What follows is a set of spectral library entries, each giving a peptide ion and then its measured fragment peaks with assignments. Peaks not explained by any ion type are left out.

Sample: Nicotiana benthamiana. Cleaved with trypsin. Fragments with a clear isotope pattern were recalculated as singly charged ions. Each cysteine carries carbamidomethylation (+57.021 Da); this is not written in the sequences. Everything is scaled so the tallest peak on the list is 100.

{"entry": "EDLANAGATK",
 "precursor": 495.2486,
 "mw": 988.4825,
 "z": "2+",
 "peak_list": {"102.055": [16, "a(1)"],"129.102": [20, "y(1)-H2O"],"130.086": [10, "y(1)-NH3"],"147.113": [21, "y(1)"],"155.082": [13, "int AT-H2O"],"157.134": [7, "int LA-CO"],"173.092": [5, "int AT"],"185.129": [5, "int LA"],"186.087": [7, "int AN"],"217.082": [39, "a(2)"],"227.066": [22, "b(2)-H2O"],"245.077": [35, "b(2)"],"248.160": [22, "y(2)"],"314.147": [5, "int ANAG"],"319.197": [7, "y(3)"],"340.150": [36, "b(3)-H2O"],"358.162": [5, "b(3)"],"376.219": [26, "y(4)"],"411.187": [6, "b(4)-H2O"],"447.256": [35, "y(5)"],"544.273": [16, "y(6)-NH3"],"561.298": [80, "y(6)"],"596.267": [6, "b(6)-H2O"],"615.309": [13, "y(7)-NH3"],"632.335": [100, "y(7)"],"745.420": [30, "y(8)"],"860.448": [8, "y(9)"]}}
Est. probability: 99%

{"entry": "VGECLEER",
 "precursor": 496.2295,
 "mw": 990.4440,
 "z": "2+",
 "peak_list": {"102.055": [16, "imm(E)"],"129.102": [27, "a(2)"],"133.043": [6, "imm(C(cam))"],"157.097": [18, "b(2)"],"175.119": [27, "y(1)"],"258.144": [5, "a(3)"],"304.161": [13, "y(2)"],"433.204": [16, "y(3)"],"546.287": [34, "y(4)"],"706.318": [48, "y(5)"],"835.361": [21, "y(6)"],"874.372": [5, "y(7)-H2O"],"892.380": [100, "y(7)"]}}
Est. probability: 99%

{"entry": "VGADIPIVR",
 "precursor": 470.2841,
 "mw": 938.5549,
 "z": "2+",
 "peak_list": {"129.102": [100, "a(2)"],"157.097": [35, "b(2)"],"175.119": [19, "y(1)"],"200.139": [14, "a(3)"],"228.134": [8, "b(3)"],"244.093": [7, "int GAD"],"343.160": [20, "b(4)"],"484.324": [75, "y(4)"],"597.408": [22, "y(5)"],"712.432": [7, "y(6)"],"783.472": [19, "y(7)"],"840.494": [65, "y(8)"]}}
Est. probability: 99%

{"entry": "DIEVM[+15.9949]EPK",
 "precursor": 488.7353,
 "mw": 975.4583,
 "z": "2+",
 "peak_list": {"102.055": [3, "imm(E)"],"129.102": [9, "y(1)-H2O"],"130.086": [4, "y(1)-NH3"],"147.113": [9, "y(1)"],"201.123": [100, "a(2)"],"226.155": [2, "y(2)-H2O"],"229.118": [15, "b(2)"],"244.165": [16, "y(2)"],"277.085": [3, "int M[+15.9949]E"],"355.197": [4, "y(3)-H2O"],"358.161": [2, "b(3)"],"373.207": [3, "y(3)"],"376.153": [3, "int EVM[+15.9949]"],"520.243": [8, "y(4)"],"555.313": [5, "y(5)-CH4SO"],"619.309": [16, "y(5)"],"684.355": [24, "y(6)-CH4SO"],"730.343": [5, "y(6)-H2O"],"748.353": [53, "y(6)"]}}
Est. probability: 99%